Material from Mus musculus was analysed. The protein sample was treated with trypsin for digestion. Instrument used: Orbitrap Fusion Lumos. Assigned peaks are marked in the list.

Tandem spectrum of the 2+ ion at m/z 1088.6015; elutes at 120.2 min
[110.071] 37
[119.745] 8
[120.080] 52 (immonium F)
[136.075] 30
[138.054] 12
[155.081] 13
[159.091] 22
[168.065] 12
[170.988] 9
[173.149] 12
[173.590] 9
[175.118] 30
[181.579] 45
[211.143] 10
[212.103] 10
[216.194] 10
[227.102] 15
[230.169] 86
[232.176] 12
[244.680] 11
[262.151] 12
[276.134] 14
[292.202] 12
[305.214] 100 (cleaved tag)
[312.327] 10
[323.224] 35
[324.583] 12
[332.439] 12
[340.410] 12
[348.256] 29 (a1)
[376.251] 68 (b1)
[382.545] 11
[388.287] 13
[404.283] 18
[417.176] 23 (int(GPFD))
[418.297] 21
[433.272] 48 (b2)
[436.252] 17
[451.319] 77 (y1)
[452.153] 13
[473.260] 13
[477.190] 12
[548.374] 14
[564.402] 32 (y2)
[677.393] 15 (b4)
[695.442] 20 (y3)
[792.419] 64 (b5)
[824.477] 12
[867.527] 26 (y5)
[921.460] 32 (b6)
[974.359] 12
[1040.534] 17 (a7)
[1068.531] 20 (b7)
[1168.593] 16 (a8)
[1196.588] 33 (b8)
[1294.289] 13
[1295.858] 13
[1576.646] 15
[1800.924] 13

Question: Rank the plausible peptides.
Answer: [TMTpro]-AGPFDEFQIATMLK[TMTpro] (99%)

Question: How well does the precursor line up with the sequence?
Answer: Error in ppm: -0.5 (calculated m/z 1088.6020).